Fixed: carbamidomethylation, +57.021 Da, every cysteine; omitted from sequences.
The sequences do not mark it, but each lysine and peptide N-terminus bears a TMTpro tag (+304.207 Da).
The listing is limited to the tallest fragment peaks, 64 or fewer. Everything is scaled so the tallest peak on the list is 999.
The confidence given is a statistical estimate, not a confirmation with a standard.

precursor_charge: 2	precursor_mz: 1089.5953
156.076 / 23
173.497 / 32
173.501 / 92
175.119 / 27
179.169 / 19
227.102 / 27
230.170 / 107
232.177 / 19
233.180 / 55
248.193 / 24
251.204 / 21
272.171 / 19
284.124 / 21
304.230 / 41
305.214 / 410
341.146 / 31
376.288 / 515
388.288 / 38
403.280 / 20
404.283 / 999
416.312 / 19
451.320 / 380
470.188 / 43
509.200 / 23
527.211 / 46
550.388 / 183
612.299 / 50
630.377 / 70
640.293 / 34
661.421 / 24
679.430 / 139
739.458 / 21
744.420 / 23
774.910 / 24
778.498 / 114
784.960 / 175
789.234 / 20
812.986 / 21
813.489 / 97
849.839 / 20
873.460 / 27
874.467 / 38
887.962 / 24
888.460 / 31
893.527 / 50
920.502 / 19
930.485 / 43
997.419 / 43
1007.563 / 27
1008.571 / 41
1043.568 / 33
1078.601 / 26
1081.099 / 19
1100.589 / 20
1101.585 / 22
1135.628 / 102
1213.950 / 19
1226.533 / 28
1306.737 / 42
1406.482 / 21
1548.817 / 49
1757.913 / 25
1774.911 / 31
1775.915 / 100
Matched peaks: 451.320: y1; 550.388: y2; 679.430: y3; 778.498: y4; 893.527: y5; 1007.563: y6; 1078.601: y7; 1135.628: y8; 1548.817: y13; 774.910: y13++; 1774.911: y15; 887.962: y15++; 404.283: b1; 630.377: b3; 744.420: b5; 873.460: b6; 930.485: b7; 1043.568: b8; 1100.589: b9; 661.421: y3-H2O; 376.288: a1; 227.102: int PE; 284.124: int PEG; 341.146: int PEGG; 470.188: int PEGGE; 527.211: int PEGGEG; 305.214: cleaved tag; 888.460: y15++ iso1; 1101.585: b9 iso1
Top candidate: VPEGGEGIGANDVEVK
Conf.: almost certain, 99%
Not ruled out: nothing close
Mass error: -3.0 ppm | Matched intensity: 71% | Protein match: Dystonin (Dst, A0A8I5ZQD4) | Species: Rattus norvegicus | Precursor neutral mass: 2177.176 Da | Order not fixed by the main ion series: P2-E3

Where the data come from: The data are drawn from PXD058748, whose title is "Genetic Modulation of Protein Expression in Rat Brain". The sample comes from Rattus norvegicus. Recorded for this sample: material: whole brain. The protease used was trypsin. Setup: Orbitrap Fusion, HCD.